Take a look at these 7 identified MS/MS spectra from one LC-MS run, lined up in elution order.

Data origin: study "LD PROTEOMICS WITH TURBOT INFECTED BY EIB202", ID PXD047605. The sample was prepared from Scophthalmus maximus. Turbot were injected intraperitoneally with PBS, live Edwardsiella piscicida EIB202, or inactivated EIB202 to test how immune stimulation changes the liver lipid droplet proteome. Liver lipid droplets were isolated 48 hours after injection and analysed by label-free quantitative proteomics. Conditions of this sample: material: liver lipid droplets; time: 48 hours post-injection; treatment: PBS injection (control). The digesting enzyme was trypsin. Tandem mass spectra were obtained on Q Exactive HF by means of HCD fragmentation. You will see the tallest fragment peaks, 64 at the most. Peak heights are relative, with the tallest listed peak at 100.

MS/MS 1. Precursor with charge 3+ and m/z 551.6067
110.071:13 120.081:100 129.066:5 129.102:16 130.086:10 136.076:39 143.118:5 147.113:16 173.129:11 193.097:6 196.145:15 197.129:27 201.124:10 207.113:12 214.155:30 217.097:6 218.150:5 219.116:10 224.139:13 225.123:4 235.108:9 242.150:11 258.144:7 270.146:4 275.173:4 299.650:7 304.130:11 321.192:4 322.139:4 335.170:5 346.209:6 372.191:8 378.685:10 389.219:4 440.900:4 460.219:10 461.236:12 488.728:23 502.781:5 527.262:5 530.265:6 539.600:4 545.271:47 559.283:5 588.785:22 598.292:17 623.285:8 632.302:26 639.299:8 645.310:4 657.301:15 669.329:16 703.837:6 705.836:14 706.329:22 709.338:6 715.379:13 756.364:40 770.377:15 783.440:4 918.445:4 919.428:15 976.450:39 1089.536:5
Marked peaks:
- y(1), 147.113
- y(2), 218.150
- y(3), 346.209
- y(4), 461.236
- y(5), 598.292
- y(5)(2+), 299.650
- y(6), 669.329
- y(6)(2+), 335.170
- y(7), 756.364
- y(7)(2+), 378.685
- y(8), 919.428
- y(8)(2+), 460.219
- y(9), 976.450
- y(9)(2+), 488.728
- y(10), 1089.536
- y(10)(2+), 545.271
- y(11)(2+), 588.785
- y(12)(2+), 632.302
- y(13)(2+), 705.836
- b(2), 242.150
- b(3), 389.219
- y(1)-H2O, 129.102
- y(1)-NH3, 130.086
- y(2)-NH3, 201.124
- b(2)-H2O, 224.139
- b(2)-NH3, 225.123
- b(3)-NH3, 372.191
- b(7)-H2O, 715.379
- a(2), 214.155
- int(FS-CO), 207.113
- int(FS-H2O), 217.097
- int(FS), 235.108
- int(SLG), 258.144
- int(FSS-H2O), 304.130
- int(FSS), 322.139
- imm(H), 110.071
- imm(F), 120.081
- imm(Y), 136.076
Suggested sequence: QLFSSLGYSAHDQAK selected as M+1
Confidence: firm, 99%
Molecular formula: C73H110N20O24
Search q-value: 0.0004
Stretches of unproven order: Q1-L2

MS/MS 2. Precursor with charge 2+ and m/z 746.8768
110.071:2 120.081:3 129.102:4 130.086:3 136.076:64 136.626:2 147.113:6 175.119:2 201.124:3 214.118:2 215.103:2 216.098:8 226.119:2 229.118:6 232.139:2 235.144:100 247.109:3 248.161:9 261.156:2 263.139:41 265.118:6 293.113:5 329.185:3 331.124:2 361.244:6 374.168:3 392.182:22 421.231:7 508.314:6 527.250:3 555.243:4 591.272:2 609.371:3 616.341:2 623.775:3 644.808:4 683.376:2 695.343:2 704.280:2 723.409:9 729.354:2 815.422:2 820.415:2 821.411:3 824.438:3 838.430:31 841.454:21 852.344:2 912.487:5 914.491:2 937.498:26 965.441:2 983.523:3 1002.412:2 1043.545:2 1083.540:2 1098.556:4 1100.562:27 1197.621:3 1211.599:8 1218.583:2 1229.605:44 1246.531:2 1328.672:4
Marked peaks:
- y(1), 147.113
- y(2), 248.161
- y(3), 361.244
- y(4), 508.314
- y(6), 723.409
- y(7), 838.430
- y(8), 937.498
- y(9), 1100.562
- y(10), 1229.605
- y(11), 1328.672
- b(2), 263.139
- b(3), 392.182
- b(4), 555.243
- y(1)-H2O, 129.102
- y(1)-NH3, 130.086
- y(7)-H2O, 820.415
- y(7)-NH3, 821.411
- y(9)-NH3, 1083.540
- y(10)-H2O, 1211.599
- b(3)-H2O, 374.168
- a(2), 235.144
- a(4), 527.250
- int(VE-CO), 201.124
- int(VD), 215.103
- int(NT), 216.098
- int(VE), 229.118
- int(EY-CO), 265.118
- int(EY), 293.113
- int(DNT), 331.124
- imm(F), 120.081
- imm(Y), 136.076
Suggested sequence: YVEYVDNTFLTK selected as M+1
Confidence: firm, 99%
Molecular formula: C70H102N14O22
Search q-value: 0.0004
Stretches of unproven order: N7-T8

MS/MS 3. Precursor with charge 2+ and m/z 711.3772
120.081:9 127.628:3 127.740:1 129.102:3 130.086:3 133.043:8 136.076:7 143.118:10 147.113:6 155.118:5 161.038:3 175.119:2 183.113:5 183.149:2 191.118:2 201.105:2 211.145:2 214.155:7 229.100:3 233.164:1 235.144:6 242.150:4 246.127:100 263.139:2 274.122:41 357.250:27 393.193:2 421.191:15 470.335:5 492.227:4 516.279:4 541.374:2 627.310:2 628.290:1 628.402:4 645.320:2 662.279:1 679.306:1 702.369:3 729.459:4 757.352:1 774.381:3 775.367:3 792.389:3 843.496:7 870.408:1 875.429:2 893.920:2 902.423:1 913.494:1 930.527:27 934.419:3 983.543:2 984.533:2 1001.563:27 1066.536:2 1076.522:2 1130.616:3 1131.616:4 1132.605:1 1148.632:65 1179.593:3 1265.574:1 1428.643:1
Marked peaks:
- y(1), 147.113
- y(3), 357.250
- y(4), 470.335
- y(5), 541.374
- y(6), 628.402
- y(8), 843.496
- y(9), 930.527
- y(10), 1001.563
- y(11), 1148.632
- b(2), 274.122
- b(3), 421.191
- b(4), 492.227
- y(1)-H2O, 129.102
- y(1)-NH3, 130.086
- y(9)-NH3, 913.494
- y(10)-NH3, 984.533
- y(11)-H2O, 1130.616
- a(1), 133.043
- a(2), 246.127
- a(3), 393.193
- precursor-H2O(2+), 702.369
- int(LP-CO), 183.149
- int(LP), 211.145
- imm(F), 120.081
- y(11)-H2O isotope, 1131.616
Suggested sequence: C(+57.02)IFASNTSALPIK
Confidence: firm, 99%
Molecular formula: C63H104N16O19S
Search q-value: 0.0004
Peptide ends: one end was not made by the enzyme
Stretches of unproven order: C1-I2, N6-T7, P11-I12

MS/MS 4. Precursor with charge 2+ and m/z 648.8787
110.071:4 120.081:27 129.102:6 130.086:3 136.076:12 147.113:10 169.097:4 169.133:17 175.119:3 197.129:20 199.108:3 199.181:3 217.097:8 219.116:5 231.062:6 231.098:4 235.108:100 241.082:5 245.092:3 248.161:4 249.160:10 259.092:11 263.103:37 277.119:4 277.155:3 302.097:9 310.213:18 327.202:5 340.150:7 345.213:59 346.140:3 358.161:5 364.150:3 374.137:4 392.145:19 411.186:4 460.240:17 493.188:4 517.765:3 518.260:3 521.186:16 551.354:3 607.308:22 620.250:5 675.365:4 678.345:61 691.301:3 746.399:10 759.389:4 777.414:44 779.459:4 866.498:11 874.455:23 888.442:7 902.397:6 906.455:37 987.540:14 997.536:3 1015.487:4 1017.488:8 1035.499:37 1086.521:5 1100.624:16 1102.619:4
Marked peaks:
- y(1), 175.119
- y(6), 746.399
- y(7), 874.455
- y(8), 987.540
- y(9), 1100.624
- b(2), 197.129
- b(3), 310.213
- b(5), 551.354
- a(2), 169.133
Suggested sequence: PVLIQVAQLC(+57.02)R
Confidence: firm, 98%
Molecular formula: C57H101N17O15S
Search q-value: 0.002
Stretches of unproven order: P1-V2, V6-C10

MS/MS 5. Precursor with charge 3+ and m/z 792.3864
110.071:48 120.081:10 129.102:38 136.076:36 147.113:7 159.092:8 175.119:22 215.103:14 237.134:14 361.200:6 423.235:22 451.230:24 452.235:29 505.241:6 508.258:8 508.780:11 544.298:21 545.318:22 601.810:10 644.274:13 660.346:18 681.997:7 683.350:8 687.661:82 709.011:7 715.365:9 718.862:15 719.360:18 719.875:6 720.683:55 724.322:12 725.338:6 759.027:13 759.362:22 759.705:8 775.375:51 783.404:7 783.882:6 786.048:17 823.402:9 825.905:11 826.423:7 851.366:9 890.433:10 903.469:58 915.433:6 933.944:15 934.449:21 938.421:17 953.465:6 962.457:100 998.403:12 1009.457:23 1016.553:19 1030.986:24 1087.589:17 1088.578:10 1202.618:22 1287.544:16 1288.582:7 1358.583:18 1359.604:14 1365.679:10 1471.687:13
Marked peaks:
- y(1), 175.119
- y(4), 545.318
- y(5), 660.346
- y(6), 775.375
- y(7), 903.469
- y(7)(2+), 452.235
- y(8), 1016.553
- y(8)(2+), 508.780
- y(9), 1087.589
- y(9)(2+), 544.298
- y(10), 1202.618
- y(10)(2+), 601.810
- y(11), 1365.679
- y(11)(2+), 683.350
- y(12)(2+), 718.862
- y(14)(2+), 825.905
- y(15)(2+), 890.433
- y(16)(2+), 933.944
- y(17)(2+), 962.457
- y(18)(2+), 1030.986
- y(18)(3+), 687.661
- y(19)(3+), 720.683
- y(20)(3+), 759.027
- b(2), 215.103
- b(4), 451.230
- b(5), 508.258
- b(7), 724.322
- b(8), 823.402
- b(9), 938.421
- b(10), 1009.457
- b(12), 1287.544
- b(12)(2+), 644.274
- b(13), 1358.583
- b(14), 1471.687
- y(17)-H2O(2+), 953.465
- a(4), 423.235
- precursor-H2O(3+), 786.048
- int(VH), 237.134
- imm(H), 110.071
- imm(Y), 136.076
- imm(W), 159.092
- y(12)(2+) isotope, 719.360
- y(20)(3+) isotope, 759.362
- y(16)(2+) isotope, 934.449
Suggested sequence: VDVHGSEVDAYDAIKDDAWLR selected as M+1
Confidence: firm, 99%
Molecular formula: C104H156N28O36
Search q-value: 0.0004
Stretches of unproven order: A18-L20

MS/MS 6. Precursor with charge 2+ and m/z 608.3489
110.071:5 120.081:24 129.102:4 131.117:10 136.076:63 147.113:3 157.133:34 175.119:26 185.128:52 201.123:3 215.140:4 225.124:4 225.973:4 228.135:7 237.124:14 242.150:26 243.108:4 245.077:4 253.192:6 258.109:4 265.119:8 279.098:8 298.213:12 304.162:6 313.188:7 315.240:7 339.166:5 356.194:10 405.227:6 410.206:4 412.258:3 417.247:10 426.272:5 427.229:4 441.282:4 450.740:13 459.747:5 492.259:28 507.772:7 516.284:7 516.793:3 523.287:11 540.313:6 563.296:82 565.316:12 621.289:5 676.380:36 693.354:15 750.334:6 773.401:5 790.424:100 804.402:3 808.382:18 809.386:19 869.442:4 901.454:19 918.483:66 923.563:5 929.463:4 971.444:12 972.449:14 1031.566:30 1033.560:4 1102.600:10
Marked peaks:
- y(1), 175.119
- y(3), 405.227
- y(4), 492.259
- y(5), 563.296
- y(6), 676.380
- y(7), 790.424
- y(8), 918.483
- y(8)(2+), 459.747
- y(9), 1031.566
- y(9)(2+), 516.284
- y(10), 1102.600
- b(2), 185.128
- b(3), 298.213
- b(4), 426.272
- b(5), 540.313
- y(7)-NH3, 773.401
- y(8)-NH3, 901.454
- y(8)-H2O(2+), 450.740
- y(9)-NH3(2+), 507.772
- b(5)-NH3, 523.287
- a(2), 157.133
- int(NI), 228.135
- int(LQ), 242.150
- int(QN), 243.108
- int(ALQ), 313.188
- int(LQN), 356.194
- int(ALQN), 427.229
Suggested sequence: LALQNIASMVR
Confidence: firm, 99%
Molecular formula: C52H94N16O15S
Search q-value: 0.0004
Stretches of unproven order: M9-V10

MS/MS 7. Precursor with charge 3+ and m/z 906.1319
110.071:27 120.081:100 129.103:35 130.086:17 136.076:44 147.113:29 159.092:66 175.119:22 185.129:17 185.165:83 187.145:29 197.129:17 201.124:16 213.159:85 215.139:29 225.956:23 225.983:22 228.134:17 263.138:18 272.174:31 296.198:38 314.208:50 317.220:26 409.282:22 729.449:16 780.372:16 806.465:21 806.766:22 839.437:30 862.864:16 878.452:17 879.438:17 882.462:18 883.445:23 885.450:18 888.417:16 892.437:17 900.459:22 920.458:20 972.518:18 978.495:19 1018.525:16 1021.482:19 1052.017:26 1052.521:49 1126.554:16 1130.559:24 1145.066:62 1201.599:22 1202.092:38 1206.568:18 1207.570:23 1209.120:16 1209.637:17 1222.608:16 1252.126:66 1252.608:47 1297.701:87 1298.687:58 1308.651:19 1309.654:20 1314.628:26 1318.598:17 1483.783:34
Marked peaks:
- y(1), 147.113
- y(3), 317.220
- y(7), 729.449
- y(12), 1297.701
- y(13), 1483.783
- y(15)(2+), 839.437
- y(17)(2+), 978.495
- y(18)(2+), 1052.017
- y(19)(2+), 1145.066
- y(20)(2+), 1201.599
- y(21)(2+), 1252.126
- y(22)(2+), 1308.651
- b(2), 213.159
- b(3), 314.208
- y(1)-H2O, 129.103
- y(1)-NH3, 130.086
- b(3)-H2O, 296.198
- b(4)-H2O, 409.282
- b(15)-H2O(2+), 920.458
- b(19)-H2O(2+), 1126.554
- a(2), 185.165
- int(AL), 185.129
- int(LT-CO), 187.145
- int(LT-H2O), 197.129
- int(LT), 215.139
- imm(H), 110.071
- imm(F), 120.081
- imm(Y), 136.076
- imm(W), 159.092
- y(18)(2+) isotope, 1052.521
- y(20)(2+) isotope, 1202.092
Suggested sequence: VLTLWFDYGHWPEVNEALVEGIK selected as M+1
Confidence: firm, 99%
Molecular formula: C130H187N29O35
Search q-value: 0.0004
Stretches of unproven order: D7-Y8, G9-H10, P12-E16, A17-E20, G21-I22